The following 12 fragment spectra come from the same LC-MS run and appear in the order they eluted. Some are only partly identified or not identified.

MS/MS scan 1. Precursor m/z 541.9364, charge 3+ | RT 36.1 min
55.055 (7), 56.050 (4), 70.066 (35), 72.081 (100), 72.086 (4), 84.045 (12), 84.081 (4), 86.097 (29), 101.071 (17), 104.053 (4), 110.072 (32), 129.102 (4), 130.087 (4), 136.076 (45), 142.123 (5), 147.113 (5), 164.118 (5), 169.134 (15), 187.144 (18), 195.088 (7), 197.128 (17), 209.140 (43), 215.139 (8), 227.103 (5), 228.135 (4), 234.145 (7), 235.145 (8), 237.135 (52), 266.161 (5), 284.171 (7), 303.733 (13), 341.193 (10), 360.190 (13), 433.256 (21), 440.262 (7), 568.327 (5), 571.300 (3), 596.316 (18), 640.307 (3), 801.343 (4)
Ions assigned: 147.113 is y1 | 284.171 is y2 | 341.193 is y3 | 440.262 is y4 | 571.300 is y5 | 237.135 is b2 | 433.256 is b4 | 596.316 is b5 | 129.102 is y1-H2O | 130.087 is y1-NH3 | 266.161 is y2-H2O | 209.140 is a2 | 568.327 is a5 | 169.134 is VP-CO internal | 195.088 is GH internal | 197.128 is VP internal | 228.135 is VQ internal | 360.190 is PVY internal | 70.066 is P immonium | 72.081 is V immonium | 84.045 is Q-NH3 immonium | 84.081 is K-NH3 immonium | 101.071 is Q immonium | 104.053 is M immonium | 110.072 is H immonium | 136.076 is Y immonium
Best hit: HVPVYVQDDMVGHK
Conf.: 0.99
Modifications: none; Share of listed intensity explained: 80%; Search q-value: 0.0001; Organism: Fructobacillus tropaeoli; Observed mass: 1622.787 Da

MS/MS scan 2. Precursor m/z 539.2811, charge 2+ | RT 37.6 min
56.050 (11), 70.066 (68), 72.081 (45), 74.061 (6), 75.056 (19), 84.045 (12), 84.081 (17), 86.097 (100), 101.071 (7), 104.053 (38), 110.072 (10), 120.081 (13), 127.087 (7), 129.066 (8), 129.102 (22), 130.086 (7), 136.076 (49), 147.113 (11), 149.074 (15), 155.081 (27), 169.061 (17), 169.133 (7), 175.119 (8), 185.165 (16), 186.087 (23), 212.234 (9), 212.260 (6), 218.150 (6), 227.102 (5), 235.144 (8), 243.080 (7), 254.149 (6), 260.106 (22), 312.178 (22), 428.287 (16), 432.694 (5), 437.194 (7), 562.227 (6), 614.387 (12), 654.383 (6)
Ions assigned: 147.113 is y1 | 614.387 is y6 | 186.087 is b2 | 129.102 is y1-H2O | 130.086 is y1-NH3 | 169.061 is b2-NH3 | 70.066 is P immonium | 72.081 is V immonium | 74.061 is T immonium | 84.045 is Q-NH3 immonium | 84.081 is K-NH3 immonium | 86.097 is L/I immonium | 101.071 is Q immonium | 136.076 is Y immonium
Best hit: GQYDPTGIVK
Conf.: 0.70
Competing matches: MQYPEPIAK as its M+1 isotope - 0.10
Different peptides fit this precursor.
Observed mass: 1076.548 Da

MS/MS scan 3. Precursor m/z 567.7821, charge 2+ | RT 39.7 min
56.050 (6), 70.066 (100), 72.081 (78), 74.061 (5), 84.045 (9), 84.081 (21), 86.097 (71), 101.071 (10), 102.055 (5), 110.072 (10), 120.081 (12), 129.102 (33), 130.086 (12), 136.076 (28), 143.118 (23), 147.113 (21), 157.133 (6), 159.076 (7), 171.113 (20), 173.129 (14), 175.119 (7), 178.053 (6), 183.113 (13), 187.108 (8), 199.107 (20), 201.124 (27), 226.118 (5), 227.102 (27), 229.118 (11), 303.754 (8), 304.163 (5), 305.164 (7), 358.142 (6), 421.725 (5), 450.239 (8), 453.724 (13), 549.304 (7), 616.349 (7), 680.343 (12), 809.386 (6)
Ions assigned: 147.113 is y1 | 450.239 is y4 | 549.304 is y5 | 680.343 is y6 | 809.386 is y7 | 453.724 is y8++ | 229.118 is b2 | 129.102 is y1-H2O | 130.086 is y1-NH3 | 616.349 is y6-CH4SO | 421.725 is y8-CH4SO++ | 201.124 is a2 | 199.107 is PE-CO internal | 227.102 is PE internal | 358.142 is PEM internal | 70.066 is P immonium | 72.081 is V immonium | 84.045 is E-H2O immonium | 84.081 is K-NH3 immonium | 86.097 is L/I immonium | 102.055 is E immonium
Best hit: LDPEMVGM(ox)VK
Conf.: 0.99
Modifications: oxidation on M8; Share of listed intensity explained: 71%; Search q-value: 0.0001; Organism: Fructobacillus tropaeoli; Observed mass: 1133.550 Da

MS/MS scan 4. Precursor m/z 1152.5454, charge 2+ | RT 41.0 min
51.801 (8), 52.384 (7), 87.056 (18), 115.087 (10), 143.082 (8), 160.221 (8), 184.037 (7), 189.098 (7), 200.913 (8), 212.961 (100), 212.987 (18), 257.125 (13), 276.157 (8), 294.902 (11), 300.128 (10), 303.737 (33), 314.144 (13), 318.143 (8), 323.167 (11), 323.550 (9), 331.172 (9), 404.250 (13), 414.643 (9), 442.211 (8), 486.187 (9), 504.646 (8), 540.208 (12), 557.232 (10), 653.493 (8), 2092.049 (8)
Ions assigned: 276.157 is y2 | 404.250 is y3 | 143.082 is b2 | 257.125 is b3 | 314.144 is b4 | 557.232 is b6 | 540.208 is b6-NH3 | 115.087 is a2 | 300.128 is NGQ internal | 318.143 is PGY internal | 87.056 is N immonium
Best hit: AANGQDLSNYVAPGYTYDKEK
Conf.: 0.90
Modifications: none; Share of listed intensity explained: 30%; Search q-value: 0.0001; Observed mass: 2303.076 Da

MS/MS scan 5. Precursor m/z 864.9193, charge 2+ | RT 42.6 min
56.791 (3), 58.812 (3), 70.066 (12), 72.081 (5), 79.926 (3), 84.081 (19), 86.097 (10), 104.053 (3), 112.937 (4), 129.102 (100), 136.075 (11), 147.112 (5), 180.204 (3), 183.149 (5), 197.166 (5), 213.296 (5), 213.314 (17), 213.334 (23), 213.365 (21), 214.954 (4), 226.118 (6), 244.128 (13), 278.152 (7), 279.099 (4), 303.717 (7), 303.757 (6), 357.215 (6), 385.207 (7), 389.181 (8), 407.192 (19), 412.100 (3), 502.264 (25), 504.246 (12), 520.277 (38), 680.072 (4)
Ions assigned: 147.112 is y1 | 278.152 is y2 | 504.246 is y4 | 279.099 is b2 | 407.192 is b3 | 520.277 is b4 | 129.102 is y1-H2O | 389.181 is b3-H2O | 502.264 is b4-H2O | 357.215 is DKL internal | 70.066 is P immonium | 84.081 is K-NH3 immonium | 86.097 is L/I immonium | 104.053 is M immonium | 136.075 is Y immonium
Best hit: YDKLPIGYM(ox)QPEMK
Conf.: 0.85
Modifications: oxidation on M9; Share of listed intensity explained: 66%; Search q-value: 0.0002; Organism: Fructobacillus tropaeoli; Observed mass: 1727.824 Da

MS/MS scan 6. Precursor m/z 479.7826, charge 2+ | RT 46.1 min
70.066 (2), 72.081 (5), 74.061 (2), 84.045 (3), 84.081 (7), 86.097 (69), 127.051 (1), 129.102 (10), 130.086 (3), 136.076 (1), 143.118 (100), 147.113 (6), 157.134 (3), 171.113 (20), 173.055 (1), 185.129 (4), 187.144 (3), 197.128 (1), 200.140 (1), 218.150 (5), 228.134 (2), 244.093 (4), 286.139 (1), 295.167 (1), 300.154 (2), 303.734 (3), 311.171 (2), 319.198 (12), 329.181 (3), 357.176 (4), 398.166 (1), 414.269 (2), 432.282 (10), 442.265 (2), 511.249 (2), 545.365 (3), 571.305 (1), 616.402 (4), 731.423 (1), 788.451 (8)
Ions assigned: 147.113 is y1 | 218.150 is y2 | 319.198 is y3 | 432.282 is y4 | 545.365 is y5 | 616.402 is y6 | 731.423 is y7 | 788.451 is y8 | 171.113 is b2 | 228.134 is b3 | 129.102 is y1-H2O | 130.086 is y1-NH3 | 414.269 is y4-H2O | 442.265 is y9-H2O++ | 143.118 is a2 | 200.140 is a3 | 157.134 is AI-CO internal | 173.055 is GD internal | 185.129 is AI internal | 244.093 is GDA internal | 286.139 is LGD internal | 300.154 is DAI internal | 357.176 is LGDA internal | 74.061 is T immonium | 84.081 is K-NH3 immonium | 86.097 is L/I immonium
Best hit: GLGDAILTAK
Conf.: 0.99
Modifications: none; Share of listed intensity explained: 91%; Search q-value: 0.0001; Organism: Fructobacillus tropaeoli; Observed mass: 957.551 Da

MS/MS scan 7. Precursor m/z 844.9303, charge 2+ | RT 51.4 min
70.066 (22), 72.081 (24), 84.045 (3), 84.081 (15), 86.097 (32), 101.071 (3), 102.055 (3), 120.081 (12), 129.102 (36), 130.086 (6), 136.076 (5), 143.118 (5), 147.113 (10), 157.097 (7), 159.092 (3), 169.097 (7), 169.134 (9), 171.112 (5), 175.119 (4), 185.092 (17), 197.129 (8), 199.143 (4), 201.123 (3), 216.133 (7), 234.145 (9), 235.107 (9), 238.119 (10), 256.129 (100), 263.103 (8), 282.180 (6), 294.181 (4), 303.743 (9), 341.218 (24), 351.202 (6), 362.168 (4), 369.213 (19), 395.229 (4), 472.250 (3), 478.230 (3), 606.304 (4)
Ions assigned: 147.113 is y1 | 234.145 is y2 | 606.304 is y6 | 185.092 is b2 | 256.129 is b3 | 369.213 is b4 | 129.102 is y1-H2O | 130.086 is y1-NH3 | 216.133 is y2-H2O | 238.119 is b3-H2O | 351.202 is b4-H2O | 157.097 is a2 | 341.218 is a4 | 143.118 is GL-CO internal | 169.097 is PA internal | 169.134 is PV-CO internal | 171.112 is GL internal | 197.129 is PV internal | 282.180 is PAL internal | 70.066 is P immonium | 72.081 is V immonium | 84.045 is Q-NH3 immonium | 84.081 is K-NH3 immonium | 86.097 is L/I immonium | 101.071 is Q immonium | 120.081 is F immonium
Best hit: SPALPVFQQDSGLDSK
Conf.: 0.90
Modifications: none; Share of listed intensity explained: 86%; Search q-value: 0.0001; Observed mass: 1687.846 Da

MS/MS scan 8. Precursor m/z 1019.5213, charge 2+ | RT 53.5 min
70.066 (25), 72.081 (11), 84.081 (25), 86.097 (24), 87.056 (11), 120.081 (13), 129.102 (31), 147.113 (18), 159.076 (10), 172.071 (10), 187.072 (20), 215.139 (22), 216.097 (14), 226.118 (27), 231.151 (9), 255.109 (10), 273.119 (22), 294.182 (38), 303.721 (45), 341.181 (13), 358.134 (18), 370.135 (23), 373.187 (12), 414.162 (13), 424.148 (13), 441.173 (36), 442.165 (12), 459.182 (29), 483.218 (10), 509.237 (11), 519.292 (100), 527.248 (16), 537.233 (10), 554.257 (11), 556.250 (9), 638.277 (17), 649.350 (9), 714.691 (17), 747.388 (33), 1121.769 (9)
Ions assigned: 147.113 is y1 | 294.182 is y2 | 519.292 is y4 | 747.388 is y6 | 187.072 is b2 | 358.134 is b4 | 459.182 is b5 | 129.102 is y1-H2O | 441.173 is b5-H2O | 554.257 is b6-H2O | 159.076 is a2 | 216.097 is a3 | 172.071 is GN internal | 215.139 is TL internal | 226.118 is PQ internal | 255.109 is GNT-H2O internal | 273.119 is GNT internal | 373.187 is PQF internal | 70.066 is P immonium | 84.081 is K-NH3 immonium | 86.097 is L/I immonium | 87.056 is N immonium | 120.081 is F immonium
Best hit: ADGNTLTFTLEKPMPQFK
Conf.: 0.90
Modifications: none; Share of listed intensity explained: 69%; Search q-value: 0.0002; Observed mass: 2037.028 Da

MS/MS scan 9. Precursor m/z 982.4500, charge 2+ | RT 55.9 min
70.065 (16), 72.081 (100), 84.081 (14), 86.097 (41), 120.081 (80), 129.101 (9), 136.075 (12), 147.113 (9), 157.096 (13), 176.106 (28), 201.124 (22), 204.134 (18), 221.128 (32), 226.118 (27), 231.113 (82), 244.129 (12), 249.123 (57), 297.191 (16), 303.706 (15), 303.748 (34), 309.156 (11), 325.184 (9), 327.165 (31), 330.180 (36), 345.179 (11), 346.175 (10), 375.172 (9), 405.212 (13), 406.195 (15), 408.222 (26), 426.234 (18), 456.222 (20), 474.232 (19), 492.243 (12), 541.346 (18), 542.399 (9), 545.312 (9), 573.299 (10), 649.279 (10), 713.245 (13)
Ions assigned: 147.113 is y1 | 204.134 is y2 | 406.195 is y4 | 649.279 is y6 | 249.123 is b2 | 405.212 is b4 | 492.243 is b5 | 129.101 is y1-H2O | 231.113 is b2-H2O | 330.180 is b3-H2O | 474.232 is b5-H2O | 573.299 is b6-H2O | 221.128 is a2 | 157.096 is VG internal | 201.124 is TV internal | 226.118 is VGS-H2O internal | 244.129 is VGS internal | 345.179 is TVGS internal | 346.175 is PFT internal | 70.065 is P immonium | 72.081 is V immonium | 84.081 is K-NH3 immonium | 120.081 is F immonium | 136.075 is Y immonium
Best hit: FTVGSVTYPFTDQDSDGK
Conf.: 0.90
Modifications: none; Share of listed intensity explained: 68%; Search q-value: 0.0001; Organism: Fructobacillus tropaeoli; Observed mass: 1962.885 Da

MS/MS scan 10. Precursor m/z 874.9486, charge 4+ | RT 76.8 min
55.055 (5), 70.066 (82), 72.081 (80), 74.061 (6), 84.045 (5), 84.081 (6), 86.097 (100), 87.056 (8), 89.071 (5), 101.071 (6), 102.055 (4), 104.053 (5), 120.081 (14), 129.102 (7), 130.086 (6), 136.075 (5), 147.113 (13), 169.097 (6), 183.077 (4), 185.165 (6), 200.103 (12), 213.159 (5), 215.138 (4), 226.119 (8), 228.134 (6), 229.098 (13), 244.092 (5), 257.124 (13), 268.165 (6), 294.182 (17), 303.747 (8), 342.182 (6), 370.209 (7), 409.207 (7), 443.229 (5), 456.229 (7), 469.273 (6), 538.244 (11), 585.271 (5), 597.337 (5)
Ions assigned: 147.113 is y1 | 74.061 is y1++ | 294.182 is y2 | 409.207 is y3 | 538.244 is y4 | 200.103 is b2 | 257.124 is b3 | 370.209 is b4 | 469.273 is b5 | 597.337 is b6 | 129.102 is y1-H2O | 130.086 is y1-NH3 | 183.077 is b2-NH3 | 169.097 is PA internal | 185.165 is LV-CO internal | 213.159 is LV internal | 215.138 is LT internal | 226.119 is PQ internal | 228.134 is VQ internal | 229.098 is PM internal | 244.092 is NE internal | 268.165 is PAV internal | 342.182 is PMI internal | 443.229 is LTPM internal | 456.229 is PMIN internal | 585.271 is PMINE internal | 70.066 is P immonium | 72.081 is V immonium | 84.045 is E-H2O immonium | 84.081 is K-NH3 immonium | 86.097 is L/I immonium | 87.056 is N immonium | 101.071 is Q immonium | 102.055 is E immonium | 104.053 is M immonium | 120.081 is F immonium
Best hit: AQGLVQISDPAVLTPMINEVLDDNPQSIEDFK
Conf.: 0.90
Modifications: none; Share of listed intensity explained: 96%; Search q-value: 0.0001; Organism: Fructobacillus tropaeoli; Observed mass: 3495.765 Da

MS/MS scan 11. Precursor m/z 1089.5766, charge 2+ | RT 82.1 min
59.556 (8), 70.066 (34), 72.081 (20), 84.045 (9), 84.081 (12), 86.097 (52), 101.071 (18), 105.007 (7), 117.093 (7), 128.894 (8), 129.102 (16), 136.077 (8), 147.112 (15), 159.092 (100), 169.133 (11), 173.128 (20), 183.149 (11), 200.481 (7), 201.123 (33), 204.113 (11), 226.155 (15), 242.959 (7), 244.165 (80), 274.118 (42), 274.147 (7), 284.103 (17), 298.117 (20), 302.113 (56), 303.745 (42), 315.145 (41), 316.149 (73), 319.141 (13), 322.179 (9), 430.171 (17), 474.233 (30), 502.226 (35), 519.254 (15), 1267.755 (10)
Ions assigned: 147.112 is y1 | 244.165 is y2 | 201.123 is b2 | 316.149 is b3 | 502.226 is b4 | 129.102 is y1-H2O | 226.155 is y2-H2O | 173.128 is a2 | 474.233 is a4 | 274.118 is DW-CO internal | 302.113 is DW internal | 315.145 is WQ internal | 430.171 is DWQ internal | 70.066 is P immonium | 72.081 is V immonium | 84.045 is E-H2O immonium | 84.081 is K-NH3 immonium | 86.097 is L/I immonium | 101.071 is Q immonium | 159.092 is W immonium
Best hit: SLDWQPLPVEDVLDDLVPK
Conf.: 0.90
Modifications: none; Share of listed intensity explained: 77%; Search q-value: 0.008; Observed mass: 2177.139 Da

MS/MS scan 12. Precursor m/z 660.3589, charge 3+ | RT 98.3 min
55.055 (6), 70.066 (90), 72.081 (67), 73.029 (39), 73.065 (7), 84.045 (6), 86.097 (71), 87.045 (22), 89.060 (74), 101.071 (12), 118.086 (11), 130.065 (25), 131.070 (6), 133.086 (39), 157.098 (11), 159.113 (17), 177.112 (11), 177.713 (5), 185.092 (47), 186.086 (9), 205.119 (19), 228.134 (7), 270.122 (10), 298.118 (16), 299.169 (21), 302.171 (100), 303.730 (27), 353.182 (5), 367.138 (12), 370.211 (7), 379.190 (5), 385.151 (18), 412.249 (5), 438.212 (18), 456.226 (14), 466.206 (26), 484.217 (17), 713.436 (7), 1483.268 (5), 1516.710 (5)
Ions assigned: 118.086 is y1 | 205.119 is y2 | 302.171 is y3 | 298.118 is b2 | 385.151 is b3 | 484.217 is b4 | 367.138 is b3-H2O | 466.206 is b4-H2O | 84.045 is a1 | 270.122 is a2 | 456.226 is a4 | 157.098 is PS-CO internal | 185.092 is PS internal | 186.086 is GQ internal | 228.134 is LN internal | 299.169 is NLA internal | 370.211 is NLAA internal | 70.066 is P immonium | 72.081 is V immonium | 86.097 is L/I immonium | 101.071 is Q immonium
Best hit: (pyro)-QWSVLNLAAQTALGQIPSV
Conf.: 0.90
Modifications: cyclisation to pyroglutamate on the N-terminus; Share of listed intensity explained: 64%; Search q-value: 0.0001; Observed mass: 1978.055 Da

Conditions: Sample: Fructobacillus tropaeoli. Experimental condition: strain: CRL 2034; material: cell-free extract; medium: MRSf; time: 24 h growth; extract: size-exclusion chromatography selenium peak fraction, trypsin digest. For digestion, trypsin was used. Peptides were fragmented with HCD and the spectra were recorded on Q Exactive HF.